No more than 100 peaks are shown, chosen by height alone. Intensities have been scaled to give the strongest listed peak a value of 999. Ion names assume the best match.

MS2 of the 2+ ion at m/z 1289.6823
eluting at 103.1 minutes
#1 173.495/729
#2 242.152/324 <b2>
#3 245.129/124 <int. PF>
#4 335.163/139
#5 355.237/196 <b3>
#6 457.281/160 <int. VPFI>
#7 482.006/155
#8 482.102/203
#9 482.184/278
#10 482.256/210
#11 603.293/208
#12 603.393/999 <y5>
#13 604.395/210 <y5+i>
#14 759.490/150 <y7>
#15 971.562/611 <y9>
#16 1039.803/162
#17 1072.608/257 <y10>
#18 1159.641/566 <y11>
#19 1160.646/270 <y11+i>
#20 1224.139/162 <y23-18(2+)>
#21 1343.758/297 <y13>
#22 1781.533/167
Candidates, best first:
1. LQLFGQDFSQAALSTPDGVPFIVK: good, 90%
Formula: C120H184N28O35
Calculated monoisotopic mass: 2577.3479 Da
Explained intensity: 66%
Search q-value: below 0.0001
Protein match: Rho GTPase-activating protein 45 (Arhgap45, Q3TBD2)
Residues: 753-776
Protein's organism: Mus musculus

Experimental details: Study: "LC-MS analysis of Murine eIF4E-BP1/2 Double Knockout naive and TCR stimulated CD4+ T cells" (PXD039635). This sample is of Mus musculus origin. Sample details: material: CD4+ T cells. The sample was digested using trypsin. MS instrument: Orbitrap Fusion.